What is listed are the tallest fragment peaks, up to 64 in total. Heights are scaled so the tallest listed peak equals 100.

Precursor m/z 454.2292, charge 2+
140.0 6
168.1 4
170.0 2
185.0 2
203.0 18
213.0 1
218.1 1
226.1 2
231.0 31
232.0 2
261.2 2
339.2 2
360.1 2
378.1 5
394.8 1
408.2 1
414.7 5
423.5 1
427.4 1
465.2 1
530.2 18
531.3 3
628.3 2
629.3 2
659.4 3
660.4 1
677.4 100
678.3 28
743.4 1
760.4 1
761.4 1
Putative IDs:
1. TEFSPQAK [0.99]
PTMs: none
Formula: C40H62N10O14
Precursor error: -0.9 ppm
Bonds covered: 2 of 7
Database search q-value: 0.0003
Taxon: Mesomycoplasma hyopneumoniae
Order taken from the database: T1-E2, S4-K8
Explained peaks: 203.0 [a2+]; 231.0 [b2+]; 378.1 [b3+]; 530.2 [y5+]; 531.3 [y5+ isotope]; 659.4 [y6-H2O+]; 660.4 [y6-H2O+ isotope]; 677.4 [y6+]; 678.3 [y6+ isotope]

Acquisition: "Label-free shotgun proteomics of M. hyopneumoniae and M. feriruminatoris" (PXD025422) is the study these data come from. Species listed for the study: Mesomycoplasma hyopneumoniae 232 and Mycoplasma feriruminatoris. Sample details: strain: 232; material: cells; medium: Hayflick medium without glucose with 0.5% sodium pyruvate; time: 48 h growth. Proteins were subjected to digestion with trypsin. The measurements used LTQ Orbitrap Velos as the mass spectrometer and CID for fragmentation. Fragment m/z values are accurate only to about 0.5.